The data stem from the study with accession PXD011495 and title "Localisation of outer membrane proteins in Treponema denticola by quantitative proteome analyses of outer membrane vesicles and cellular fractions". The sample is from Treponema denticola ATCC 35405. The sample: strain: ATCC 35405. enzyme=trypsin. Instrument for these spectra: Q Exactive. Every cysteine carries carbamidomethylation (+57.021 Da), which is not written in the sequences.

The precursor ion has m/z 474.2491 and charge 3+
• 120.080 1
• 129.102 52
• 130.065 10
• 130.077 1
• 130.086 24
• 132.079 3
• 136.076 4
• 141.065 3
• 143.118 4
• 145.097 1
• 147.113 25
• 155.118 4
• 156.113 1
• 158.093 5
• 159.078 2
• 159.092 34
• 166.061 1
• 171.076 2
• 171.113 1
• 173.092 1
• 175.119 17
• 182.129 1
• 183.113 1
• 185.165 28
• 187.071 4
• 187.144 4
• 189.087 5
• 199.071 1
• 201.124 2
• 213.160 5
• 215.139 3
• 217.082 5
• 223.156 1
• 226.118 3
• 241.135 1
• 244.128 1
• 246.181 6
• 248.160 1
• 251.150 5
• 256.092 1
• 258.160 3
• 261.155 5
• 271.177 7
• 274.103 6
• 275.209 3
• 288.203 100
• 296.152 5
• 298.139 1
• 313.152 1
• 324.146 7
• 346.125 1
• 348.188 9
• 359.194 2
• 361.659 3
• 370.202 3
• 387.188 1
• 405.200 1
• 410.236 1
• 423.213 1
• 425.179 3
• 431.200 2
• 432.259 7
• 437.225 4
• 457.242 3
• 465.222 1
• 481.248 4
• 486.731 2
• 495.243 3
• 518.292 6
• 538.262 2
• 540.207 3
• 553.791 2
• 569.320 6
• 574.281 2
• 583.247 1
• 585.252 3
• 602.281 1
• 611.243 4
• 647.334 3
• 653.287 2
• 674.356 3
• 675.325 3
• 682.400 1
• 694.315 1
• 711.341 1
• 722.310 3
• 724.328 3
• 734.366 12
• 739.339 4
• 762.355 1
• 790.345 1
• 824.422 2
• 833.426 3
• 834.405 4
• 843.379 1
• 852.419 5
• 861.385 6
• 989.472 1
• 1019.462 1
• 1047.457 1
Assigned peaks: 147.113 y1 | 246.181 y2 | 432.259 y3 | 569.320 y4 | 682.400 y5 | 410.236 y6^2 | 553.791 y9^2 | 602.281 b6 | 739.339 b7 | 852.419 b8 | 989.472 b9 | 495.243 b9^2 | 129.102 y1-H2O | 130.086 y1-NH3 | 182.129 b2-H2O | 183.113 b2-NH3 | 298.139 b3-NH3 | 585.252 b6-NH3 | 722.310 b7-NH3 | 361.659 b7-NH3^2 | 834.405 b8-H2O | 486.731 b9-NH3^2 | 574.281 a6 | 711.341 a7 | 824.422 a8 | 256.092 int. DTG-H2O | 274.103 int. DTG | 423.213 int. HWV | 425.179 int. TGEH | 159.092 imm(W)
Suggested sequence: KADTGEHIHWVK 99%
Modified residues: none
Calculated mass: 1419.7259 Da
Precursor mass error: -0.3 ppm
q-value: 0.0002
Source protein: prolyl oligopeptidase (TDE_1195, Q73NF8)
Species: Treponema denticola
Order not fixed by the main ion series: K1-D3, T4-E6